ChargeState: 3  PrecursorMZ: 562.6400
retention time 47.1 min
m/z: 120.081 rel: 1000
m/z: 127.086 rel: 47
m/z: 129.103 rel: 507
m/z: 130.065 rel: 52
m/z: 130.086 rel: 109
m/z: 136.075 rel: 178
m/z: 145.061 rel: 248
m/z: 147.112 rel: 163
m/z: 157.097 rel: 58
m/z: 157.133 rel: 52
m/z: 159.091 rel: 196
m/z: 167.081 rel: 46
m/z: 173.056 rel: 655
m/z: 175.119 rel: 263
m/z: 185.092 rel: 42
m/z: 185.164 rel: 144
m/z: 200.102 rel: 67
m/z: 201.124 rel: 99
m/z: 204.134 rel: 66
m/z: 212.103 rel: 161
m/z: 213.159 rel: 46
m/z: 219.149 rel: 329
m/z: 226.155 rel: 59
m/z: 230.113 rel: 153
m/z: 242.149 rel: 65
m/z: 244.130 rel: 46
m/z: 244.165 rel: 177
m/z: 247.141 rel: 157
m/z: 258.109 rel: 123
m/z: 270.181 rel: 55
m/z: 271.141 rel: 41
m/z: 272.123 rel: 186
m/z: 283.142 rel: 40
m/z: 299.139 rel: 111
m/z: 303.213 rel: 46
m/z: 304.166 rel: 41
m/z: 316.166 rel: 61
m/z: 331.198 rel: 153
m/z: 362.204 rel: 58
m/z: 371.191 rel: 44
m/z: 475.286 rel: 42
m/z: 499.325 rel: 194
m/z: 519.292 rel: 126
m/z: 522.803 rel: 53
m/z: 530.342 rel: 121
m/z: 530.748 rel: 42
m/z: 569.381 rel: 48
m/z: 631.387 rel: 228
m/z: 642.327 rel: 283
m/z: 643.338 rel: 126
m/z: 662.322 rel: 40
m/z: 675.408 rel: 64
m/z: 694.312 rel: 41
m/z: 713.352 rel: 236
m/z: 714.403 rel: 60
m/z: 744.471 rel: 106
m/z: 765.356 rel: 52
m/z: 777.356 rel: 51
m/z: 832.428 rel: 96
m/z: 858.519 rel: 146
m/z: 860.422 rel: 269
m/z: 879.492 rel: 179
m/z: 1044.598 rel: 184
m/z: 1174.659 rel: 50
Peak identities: 145.061 [a1], 159.091 [immonium W], 173.056 [b1], 175.119 [y1], 244.130 [a2], 272.123 [b2], 303.213 [y2], 371.191 [int(IQE)], 522.803 [y8^2+], 530.342 [y4], 631.387 [y5], 744.471 [y6], 858.519 [y7], 1044.598 [y8]
Peptide call: (carb)-EVIQEWNLTNIKR
Estimated confidence: confident
Other candidates: n/a
Molecular formula: C74H120N22O23
Theoretical neutral mass: 1684.8897 Da
Matched intensity: 28%
Bonds covered: 9 of 12

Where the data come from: Taxonomy: Homo sapiens. Conditions of this sample: material: lung tissue; clinical group: adjacent non-tumor lung; method: label-free LC-MS/MS, Q Exactive, basic reversed-phase fractionation; fraction: bRPLC fraction 11. Peptides were generated by digestion with trypsin. These are HCD spectra.